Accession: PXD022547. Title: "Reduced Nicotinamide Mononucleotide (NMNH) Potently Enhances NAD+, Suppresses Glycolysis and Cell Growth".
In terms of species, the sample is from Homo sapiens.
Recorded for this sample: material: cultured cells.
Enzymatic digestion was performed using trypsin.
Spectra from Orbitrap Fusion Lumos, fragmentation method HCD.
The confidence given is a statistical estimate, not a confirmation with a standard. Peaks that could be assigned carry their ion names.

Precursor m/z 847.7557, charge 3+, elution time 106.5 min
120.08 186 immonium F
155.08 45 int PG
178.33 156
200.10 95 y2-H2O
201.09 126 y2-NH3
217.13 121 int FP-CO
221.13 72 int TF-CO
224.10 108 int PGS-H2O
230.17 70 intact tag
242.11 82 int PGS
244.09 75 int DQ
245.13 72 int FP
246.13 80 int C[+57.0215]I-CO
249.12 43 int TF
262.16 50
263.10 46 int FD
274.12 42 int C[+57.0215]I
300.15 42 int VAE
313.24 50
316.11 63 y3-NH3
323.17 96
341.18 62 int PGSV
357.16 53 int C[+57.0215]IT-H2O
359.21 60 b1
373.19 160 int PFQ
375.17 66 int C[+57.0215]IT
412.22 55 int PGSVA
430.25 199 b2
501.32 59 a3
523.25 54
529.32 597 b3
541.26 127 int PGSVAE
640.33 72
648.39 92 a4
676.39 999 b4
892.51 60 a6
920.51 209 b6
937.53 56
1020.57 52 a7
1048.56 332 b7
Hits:
  [+229.1629]-EAVFPFQPGSVAEVC[+57.0215]ITFDQA - probable, 90%
Modifications: a TMT 6/10/11-plex tag on the N-terminus and carbamidomethylation on C15
Calculated mass: 2540.2460 Da
Explained intensity: 89%
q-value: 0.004
Taxon: Homo sapiens
Neutral mass: 2540.245 Da
Termini: one end was not made by the enzyme
Order taken from the database: P5-F6, P8-A21